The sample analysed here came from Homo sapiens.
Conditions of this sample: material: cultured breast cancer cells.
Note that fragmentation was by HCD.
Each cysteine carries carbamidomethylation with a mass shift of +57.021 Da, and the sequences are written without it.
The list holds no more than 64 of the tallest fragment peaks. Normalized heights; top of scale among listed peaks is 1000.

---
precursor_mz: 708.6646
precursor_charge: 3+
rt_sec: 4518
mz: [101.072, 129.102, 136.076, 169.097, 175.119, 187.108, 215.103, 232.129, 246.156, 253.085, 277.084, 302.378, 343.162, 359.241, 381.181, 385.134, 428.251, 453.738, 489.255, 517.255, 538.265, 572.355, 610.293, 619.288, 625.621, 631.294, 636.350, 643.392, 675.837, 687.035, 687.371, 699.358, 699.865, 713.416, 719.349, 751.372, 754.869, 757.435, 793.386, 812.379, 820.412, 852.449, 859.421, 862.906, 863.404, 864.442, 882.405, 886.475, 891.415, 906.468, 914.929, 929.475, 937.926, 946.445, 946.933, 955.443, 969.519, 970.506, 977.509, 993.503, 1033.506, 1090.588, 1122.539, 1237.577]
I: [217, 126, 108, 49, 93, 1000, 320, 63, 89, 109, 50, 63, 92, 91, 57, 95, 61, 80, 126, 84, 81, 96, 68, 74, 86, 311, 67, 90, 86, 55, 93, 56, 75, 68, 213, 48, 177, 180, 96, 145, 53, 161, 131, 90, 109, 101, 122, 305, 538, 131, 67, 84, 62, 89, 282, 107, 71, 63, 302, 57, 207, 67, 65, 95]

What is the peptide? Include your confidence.
DVQGTDASLDEELDRVKM[Oxidation]S (0.99)

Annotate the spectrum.
Q immonium (101.07), a_2 (187.11), b_2 (215.10), y_2 (253.09), b_3 (343.16), y_3 (381.18), y_5-CH4SO (572.36), y_10-H2O++ (610.29), y_10++ (619.29), y_5 (636.35), y_11++ (675.84), y_12++ (719.35), y_6 (751.37), y_13++ (754.87), y_14++ (812.38), y_16-CH4SO++ (859.42), y_15++ (862.91), b_16-H2O++ (863.40), y_16-H2O++ (882.41), y_16++ (891.42), y_17-H2O++ (946.45), y_17-NH3++ (946.93), y_17++ (955.44), y_8 (993.50), y_9 (1122.54), y_10 (1237.58)

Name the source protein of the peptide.
Stomatin-like protein 2, mitochondrial (STOML2, Q9UJZ1), residues 338 to 356.